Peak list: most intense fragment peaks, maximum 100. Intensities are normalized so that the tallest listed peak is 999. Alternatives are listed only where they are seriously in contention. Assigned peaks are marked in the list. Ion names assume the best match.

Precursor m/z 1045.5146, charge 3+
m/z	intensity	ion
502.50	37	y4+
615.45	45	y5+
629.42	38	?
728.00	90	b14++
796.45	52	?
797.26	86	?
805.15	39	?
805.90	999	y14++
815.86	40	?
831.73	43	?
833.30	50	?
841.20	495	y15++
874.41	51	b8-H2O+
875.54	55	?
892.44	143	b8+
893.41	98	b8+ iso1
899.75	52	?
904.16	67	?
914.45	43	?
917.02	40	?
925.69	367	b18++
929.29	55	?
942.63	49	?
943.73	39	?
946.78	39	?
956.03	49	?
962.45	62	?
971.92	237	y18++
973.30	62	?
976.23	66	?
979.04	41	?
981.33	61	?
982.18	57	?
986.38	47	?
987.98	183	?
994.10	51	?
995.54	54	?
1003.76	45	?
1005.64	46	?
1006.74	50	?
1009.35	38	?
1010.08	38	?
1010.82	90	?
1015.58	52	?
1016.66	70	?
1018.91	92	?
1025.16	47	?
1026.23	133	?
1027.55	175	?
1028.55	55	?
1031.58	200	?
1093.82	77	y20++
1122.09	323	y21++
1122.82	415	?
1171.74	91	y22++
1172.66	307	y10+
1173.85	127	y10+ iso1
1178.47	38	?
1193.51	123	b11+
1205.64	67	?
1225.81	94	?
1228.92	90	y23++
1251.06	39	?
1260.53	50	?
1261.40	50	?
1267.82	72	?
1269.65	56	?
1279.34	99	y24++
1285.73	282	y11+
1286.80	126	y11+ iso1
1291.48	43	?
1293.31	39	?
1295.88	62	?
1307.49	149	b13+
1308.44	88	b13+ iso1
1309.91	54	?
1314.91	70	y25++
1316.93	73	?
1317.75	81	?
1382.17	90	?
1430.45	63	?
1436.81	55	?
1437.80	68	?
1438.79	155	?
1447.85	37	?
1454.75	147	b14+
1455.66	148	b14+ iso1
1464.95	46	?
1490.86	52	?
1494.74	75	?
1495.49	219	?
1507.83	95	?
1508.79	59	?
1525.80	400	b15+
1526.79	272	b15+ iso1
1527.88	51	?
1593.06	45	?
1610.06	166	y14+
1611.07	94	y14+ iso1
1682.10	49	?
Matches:
  YGK(carb)DATNVGDEGGFAPNILENNEALELLK | 0.60
  (carb)-YGKDATNVGDEGGFAPNILENNEALELLK | 0.25
Taxon: Mus musculus

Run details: This one is from Mus musculus. Sample details: strain: C57BL/6J; material: soleus muscle; treatment: hypergravity. The protein sample was treated with trypsin for digestion. Data acquired on LTQ Orbitrap Elite. Fragments were measured at unit resolution, so match them within 0.5 m/z.